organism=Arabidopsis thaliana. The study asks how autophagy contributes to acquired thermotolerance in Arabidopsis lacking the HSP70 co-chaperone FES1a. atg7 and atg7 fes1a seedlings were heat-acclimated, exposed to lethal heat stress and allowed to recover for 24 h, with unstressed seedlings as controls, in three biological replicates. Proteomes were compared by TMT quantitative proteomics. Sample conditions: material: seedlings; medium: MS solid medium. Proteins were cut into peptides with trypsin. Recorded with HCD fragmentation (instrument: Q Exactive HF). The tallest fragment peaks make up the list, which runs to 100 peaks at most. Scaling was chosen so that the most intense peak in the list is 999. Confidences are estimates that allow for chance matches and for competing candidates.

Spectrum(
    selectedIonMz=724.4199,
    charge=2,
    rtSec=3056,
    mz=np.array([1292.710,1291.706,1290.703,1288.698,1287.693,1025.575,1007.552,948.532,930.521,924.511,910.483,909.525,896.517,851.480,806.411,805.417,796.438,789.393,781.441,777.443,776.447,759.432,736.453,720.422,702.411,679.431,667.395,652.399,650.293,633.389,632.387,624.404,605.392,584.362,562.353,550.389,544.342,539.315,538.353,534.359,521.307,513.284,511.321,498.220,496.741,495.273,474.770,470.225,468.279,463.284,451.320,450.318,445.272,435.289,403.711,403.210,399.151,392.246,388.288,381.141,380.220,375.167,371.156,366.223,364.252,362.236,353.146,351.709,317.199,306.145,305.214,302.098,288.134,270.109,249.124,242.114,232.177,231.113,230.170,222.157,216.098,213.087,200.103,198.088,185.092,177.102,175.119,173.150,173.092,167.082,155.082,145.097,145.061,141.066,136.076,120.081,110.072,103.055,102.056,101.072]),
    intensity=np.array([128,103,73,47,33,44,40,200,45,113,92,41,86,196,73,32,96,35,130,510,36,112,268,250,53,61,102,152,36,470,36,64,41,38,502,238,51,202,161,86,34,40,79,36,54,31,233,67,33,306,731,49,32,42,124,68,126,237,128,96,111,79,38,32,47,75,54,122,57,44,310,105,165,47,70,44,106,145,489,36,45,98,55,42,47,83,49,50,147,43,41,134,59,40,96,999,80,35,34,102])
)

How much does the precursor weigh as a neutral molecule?
1446.825 Da = 2 × (m/z − 1.00728).

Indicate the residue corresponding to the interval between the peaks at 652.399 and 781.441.
It works out to 129.042, which fits glutamate (E) (residue mass 129.043).

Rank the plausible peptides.
[TMTpro]-SFIEESK[TMTpro]
Match confidence: 99%

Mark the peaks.
- 451.32: y(1)
- 538.35: y(2)
- 667.40: y(3)
- 796.44: y(4)
- 909.53: y(5)
- 392.25: b(1)
- 539.32: b(2)
- 652.40: b(3)
- 781.44: b(4)
- 910.48: b(5)
- 521.31: b(2)-H2O
- 364.25: a(1)
- 511.32: a(2)
- 624.40: a(3)
- 102.06: immonium E
- 120.08: immonium F
- 305.21: tag ion